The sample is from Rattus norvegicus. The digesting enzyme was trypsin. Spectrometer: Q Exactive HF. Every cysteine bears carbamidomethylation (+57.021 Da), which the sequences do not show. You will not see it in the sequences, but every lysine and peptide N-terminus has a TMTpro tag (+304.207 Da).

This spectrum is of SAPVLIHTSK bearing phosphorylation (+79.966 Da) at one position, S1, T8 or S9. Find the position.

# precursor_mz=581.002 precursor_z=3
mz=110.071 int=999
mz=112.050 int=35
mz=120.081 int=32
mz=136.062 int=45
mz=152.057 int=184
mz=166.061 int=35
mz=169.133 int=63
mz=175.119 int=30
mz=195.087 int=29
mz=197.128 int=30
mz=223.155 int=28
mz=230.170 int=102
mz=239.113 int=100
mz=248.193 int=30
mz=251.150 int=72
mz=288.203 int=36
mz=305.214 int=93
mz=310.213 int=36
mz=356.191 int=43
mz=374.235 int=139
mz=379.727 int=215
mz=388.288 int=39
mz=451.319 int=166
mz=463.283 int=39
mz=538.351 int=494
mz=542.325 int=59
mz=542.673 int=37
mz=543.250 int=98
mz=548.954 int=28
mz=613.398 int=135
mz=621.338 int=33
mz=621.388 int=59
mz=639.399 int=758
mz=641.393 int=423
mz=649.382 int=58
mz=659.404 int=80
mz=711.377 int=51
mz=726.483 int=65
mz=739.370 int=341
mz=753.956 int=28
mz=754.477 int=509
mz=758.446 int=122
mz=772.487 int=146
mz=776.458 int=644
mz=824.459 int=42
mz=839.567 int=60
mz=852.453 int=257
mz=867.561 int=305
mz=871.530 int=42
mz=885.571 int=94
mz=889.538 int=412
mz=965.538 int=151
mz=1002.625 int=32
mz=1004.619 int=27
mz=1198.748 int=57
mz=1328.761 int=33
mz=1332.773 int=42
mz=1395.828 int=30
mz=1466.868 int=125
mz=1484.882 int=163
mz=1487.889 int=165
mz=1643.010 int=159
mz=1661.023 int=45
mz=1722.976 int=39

Assigned site S1: S[+79.9663]APVLIHTSK. Ion evidence (y3 at 639.399, y4 at 776.458 and y5 at 889.538) fits S1, not T8. Localization to S1 is in line with y2 at 538.351, y3 at 639.399 and y4 at 776.458; localization to S9 is not.

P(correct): 99%
Fragment ions:
y1: 451.319
y2: 538.351
y3: 639.399
y4: 776.458
y5: 889.538
y6: 1002.625
y8: 1198.748
b2: 543.250
b4: 739.370
b5: 852.453
b6: 965.538
y3-H2O: 621.388
y4-H2O: 758.446
y4-H2O++: 379.727
y5-H2O: 871.530
b3-H3PO4: 542.325
b4-H3PO4: 641.393
b5-H3PO4: 754.477
b6-H3PO4: 867.561
b7-H3PO4: 1004.619
a4: 711.377
a5: 824.459
int PV-CO: 169.133
int PV: 197.128
int IH-CO: 223.155
int HT: 239.113
int IH: 251.150
int PVL: 310.213
H immonium: 110.071
tag ion: 305.214